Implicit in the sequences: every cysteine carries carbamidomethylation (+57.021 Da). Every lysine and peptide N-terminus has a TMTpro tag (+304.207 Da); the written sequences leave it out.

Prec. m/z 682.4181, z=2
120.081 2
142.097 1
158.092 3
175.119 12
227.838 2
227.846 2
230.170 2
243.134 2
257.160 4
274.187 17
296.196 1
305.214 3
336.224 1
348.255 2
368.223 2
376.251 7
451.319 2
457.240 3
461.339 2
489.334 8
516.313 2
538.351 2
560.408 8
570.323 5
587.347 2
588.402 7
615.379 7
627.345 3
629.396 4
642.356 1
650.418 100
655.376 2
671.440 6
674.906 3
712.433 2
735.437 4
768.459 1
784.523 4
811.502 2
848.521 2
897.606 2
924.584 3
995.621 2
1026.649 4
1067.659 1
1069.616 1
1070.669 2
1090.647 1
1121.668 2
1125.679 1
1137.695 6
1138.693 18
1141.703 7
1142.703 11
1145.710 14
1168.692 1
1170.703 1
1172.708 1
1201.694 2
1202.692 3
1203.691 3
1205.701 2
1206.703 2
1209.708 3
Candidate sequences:
  ALVM[Oxidation]LLEVR, 99%
Explained intensity: 61%
Assigned peaks: 158.092: y1-NH3; 175.119: y1; 257.160: y2-NH3; 274.187: y2; 305.214: intact tag; 348.255: a1; 376.251: b1; 461.339: a2; 489.334: b2; 516.313: y4; 560.408: a3; 588.402: b3; 629.396: y5; 650.418: p-CH4SO^2; 671.440: b4-CH4SO; 712.433: y6-CH4SO; 735.437: b4; 784.523: b5-CH4SO; 811.502: y7-CH4SO; 848.521: b5; 897.606: b6-CH4SO; 924.584: y8-CH4SO; 1026.649: b7-CH4SO; 1090.647: b7

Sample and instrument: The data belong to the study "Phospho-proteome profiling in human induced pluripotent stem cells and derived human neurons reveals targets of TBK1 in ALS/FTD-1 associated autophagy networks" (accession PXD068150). Sample: Homo sapiens. The sample: method: TMTpro 18-plex, Orbitrap HCD MS2. The peptides result from digestion with trypsin. The experiment used HCD for fragmentation.